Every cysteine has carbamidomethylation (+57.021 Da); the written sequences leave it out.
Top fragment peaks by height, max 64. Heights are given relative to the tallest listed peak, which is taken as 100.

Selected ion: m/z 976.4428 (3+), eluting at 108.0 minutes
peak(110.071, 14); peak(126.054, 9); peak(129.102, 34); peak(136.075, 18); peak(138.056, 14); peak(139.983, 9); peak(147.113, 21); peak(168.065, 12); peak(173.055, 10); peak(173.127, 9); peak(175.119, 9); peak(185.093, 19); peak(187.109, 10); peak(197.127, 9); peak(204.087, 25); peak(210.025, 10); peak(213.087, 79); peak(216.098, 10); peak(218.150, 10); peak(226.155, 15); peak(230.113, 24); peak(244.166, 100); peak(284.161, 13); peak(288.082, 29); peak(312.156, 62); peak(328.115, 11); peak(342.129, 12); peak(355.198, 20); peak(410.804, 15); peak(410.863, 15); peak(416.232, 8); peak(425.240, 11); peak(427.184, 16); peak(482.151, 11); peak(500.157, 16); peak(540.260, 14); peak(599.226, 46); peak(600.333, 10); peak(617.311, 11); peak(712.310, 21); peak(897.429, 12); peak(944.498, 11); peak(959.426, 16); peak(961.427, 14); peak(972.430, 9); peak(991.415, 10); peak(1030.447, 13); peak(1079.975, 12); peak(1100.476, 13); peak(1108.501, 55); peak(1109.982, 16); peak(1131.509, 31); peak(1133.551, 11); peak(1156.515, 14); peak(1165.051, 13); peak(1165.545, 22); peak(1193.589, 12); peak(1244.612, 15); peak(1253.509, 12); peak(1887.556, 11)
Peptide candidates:
1) DGDPDVLGSDYINANHITAEDDNIEPK (0.99)
Modified residues: none | Monoisotopic mass: 2926.3105 Da | Precursor mass error: -1.3 ppm | Cleavages seen: 13 of 26 | Source protein: protein-tyrosine-phosphatase (DPMN_168460, A0A9D4IZN8) | Neutral mass: 2926.307 Da | Residues the ladder does not order: D1-G2, P4-D5, G8-Y11, I12-H16, T18-A19, E20-D22, N23-I24
Peak identities:
peak(110.071, 14) [Imm-H]; peak(126.054, 9) [?]; peak(129.102, 34) [y1-H2O]; peak(136.075, 18) [Imm-Y]; peak(138.056, 14) [?]; peak(139.983, 9) [?]; peak(147.113, 21) [y1]; peak(168.065, 12) [?]; peak(173.055, 10) [b2]; peak(173.127, 9) [?]; peak(175.119, 9) [?]; peak(185.093, 19) [internal-DP-CO]; peak(187.109, 10) [y3++]; peak(197.127, 9) [?]; peak(204.087, 25) [?]; peak(210.025, 10) [?]; peak(213.087, 79) [internal-DP]; peak(216.098, 10) [?]; peak(218.150, 10) [?]; peak(226.155, 15) [y2-H2O]; peak(230.113, 24) [?]; peak(244.166, 100) [y2]; peak(284.161, 13) [?]; peak(288.082, 29) [b3]; peak(312.156, 62) [internal-PDV]; peak(328.115, 11) [internal-DPD]; peak(342.129, 12) [?]; peak(355.198, 20) [y3-H2O]; peak(410.804, 15) [?]; peak(410.863, 15) [?]; peak(416.232, 8) [?]; peak(425.240, 11) [internal-PDVL]; peak(427.184, 16) [?]; peak(482.151, 11) [b5-H2O]; peak(500.157, 16) [b5]; peak(540.260, 14) [?]; peak(599.226, 46) [b6]; peak(600.333, 10) [y5]; peak(617.311, 11) [?]; peak(712.310, 21) [b7]; peak(897.429, 12) [y16++]; peak(944.498, 11) [?]; peak(959.426, 16) [y8]; peak(961.427, 14) [?]; peak(972.430, 9) [?]; peak(991.415, 10) [?]; peak(1030.447, 13) [?]; peak(1079.975, 12) [?]; peak(1100.476, 13) [?]; peak(1108.501, 55) [y20++]; peak(1109.982, 16) [?]; peak(1131.509, 31) [y10]; peak(1133.551, 11) [?]; peak(1156.515, 14) [y21-NH3++]; peak(1165.051, 13) [y21++]; peak(1165.545, 22) [y21++ isotope]; peak(1193.589, 12) [?]; peak(1244.612, 15) [y11]; peak(1253.509, 12) [?]; peak(1887.556, 11) [?]

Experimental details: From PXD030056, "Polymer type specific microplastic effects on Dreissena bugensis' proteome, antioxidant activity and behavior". Sample origin: Dreissena rostriformis bugensis. Experimental condition: material: digestive gland. The digestion used trypsin. Note that the instrument was Q Exactive HF-X.